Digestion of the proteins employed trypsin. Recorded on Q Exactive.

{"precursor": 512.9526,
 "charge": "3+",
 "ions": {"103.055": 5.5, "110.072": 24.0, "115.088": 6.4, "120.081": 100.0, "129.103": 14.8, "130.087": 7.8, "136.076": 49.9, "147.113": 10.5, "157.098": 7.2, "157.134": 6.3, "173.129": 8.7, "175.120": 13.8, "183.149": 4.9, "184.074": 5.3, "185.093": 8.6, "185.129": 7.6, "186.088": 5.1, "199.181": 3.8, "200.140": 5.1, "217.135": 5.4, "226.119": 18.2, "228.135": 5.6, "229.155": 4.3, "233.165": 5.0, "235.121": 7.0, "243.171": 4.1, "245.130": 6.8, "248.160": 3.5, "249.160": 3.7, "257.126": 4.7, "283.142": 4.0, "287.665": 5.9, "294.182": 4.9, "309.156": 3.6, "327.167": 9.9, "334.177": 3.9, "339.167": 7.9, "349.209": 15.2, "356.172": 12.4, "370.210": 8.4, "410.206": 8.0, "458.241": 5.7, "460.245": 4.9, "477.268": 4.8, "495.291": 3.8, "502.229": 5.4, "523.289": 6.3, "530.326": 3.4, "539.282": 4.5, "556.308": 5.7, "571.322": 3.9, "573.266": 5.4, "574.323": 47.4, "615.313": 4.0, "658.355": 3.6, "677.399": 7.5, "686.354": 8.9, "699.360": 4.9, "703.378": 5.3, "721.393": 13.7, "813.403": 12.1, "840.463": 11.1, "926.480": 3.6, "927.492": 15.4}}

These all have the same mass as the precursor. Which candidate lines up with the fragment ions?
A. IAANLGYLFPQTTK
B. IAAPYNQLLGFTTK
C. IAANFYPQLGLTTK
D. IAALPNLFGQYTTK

IAANLGYLFPQTTK, labeled A.

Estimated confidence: secure, 99%
Explained peaks: {"120.08": "imm(F)", "136.08": "imm(Y)", "574.32": "y5", "226.12": "int(PQ)", "349.21": "y3", "129.10": "y1-H2O", "721.39": "y6", "147.11": "y1", "327.17": "int(PQT)", "686.35": "b7-NH3", "370.21": "b4", "130.09": "y1-NH3", "185.13": "b2", "245.13": "int(FP)", "523.29": "b6-NH3", "157.13": "a2", "287.67": "y5++", "556.31": "y5-H2O", "228.14": "int(NL)", "217.14": "int(FP-CO)", "703.38": "b7", "200.14": "int(NL-CO)", "186.09": "int(AN)", "460.25": "y4-NH3", "477.27": "y4", "257.13": "int(AAN)", "334.18": "int(LGY)", "309.16": "int(PQT-H2O)", "248.16": "y2"}